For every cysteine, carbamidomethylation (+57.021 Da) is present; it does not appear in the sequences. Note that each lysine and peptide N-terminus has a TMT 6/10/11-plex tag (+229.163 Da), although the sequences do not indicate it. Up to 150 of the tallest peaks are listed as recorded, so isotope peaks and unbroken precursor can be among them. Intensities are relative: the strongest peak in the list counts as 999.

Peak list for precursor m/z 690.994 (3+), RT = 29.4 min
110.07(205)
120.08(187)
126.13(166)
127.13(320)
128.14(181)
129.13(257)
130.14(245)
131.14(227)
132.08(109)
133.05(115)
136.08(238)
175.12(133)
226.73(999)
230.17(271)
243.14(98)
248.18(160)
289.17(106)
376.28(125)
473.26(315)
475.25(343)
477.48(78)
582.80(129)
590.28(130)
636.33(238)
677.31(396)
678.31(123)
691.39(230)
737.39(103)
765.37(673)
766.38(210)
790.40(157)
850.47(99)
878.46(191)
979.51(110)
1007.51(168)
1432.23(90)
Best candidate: NEYELENCLSDWNR - very high, 99%
Formula: C85[13C]4H132N23[15N]O31S | Theoretical neutral mass: 2069.9316 Da | Residues the ladder does not order: N1-E2, N7-C8
Fragment matches: reporter ion (126.13) | reporter ion (127.13) | reporter ion (128.14) | reporter ion (129.13) | reporter ion (130.14) | reporter ion (131.14) | imm. C(cam) (133.05) | imm. Y (136.08) | y1 (175.12) | intact tag (230.17) | int(EL) (243.14) | y2 (289.17) | b2 (473.26) | y3 (475.25) | y4 (590.28) | b3 (636.33) | y5 (677.31) | y5 isotope (678.31) | a4 (737.39) | b4 (765.37) | b4 isotope (766.38) | y6 (790.40) | a5 (850.47) | b5 (878.46) | a6 (979.51) | b6 (1007.51)

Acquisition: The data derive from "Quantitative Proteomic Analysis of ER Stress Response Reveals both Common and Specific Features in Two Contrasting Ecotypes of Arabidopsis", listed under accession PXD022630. The sample is from Arabidopsis thaliana. Conditions of this sample: material: whole seedlings. The digest was prepared with trypsin. MS2 spectra: HCD, acquired on Q Exactive.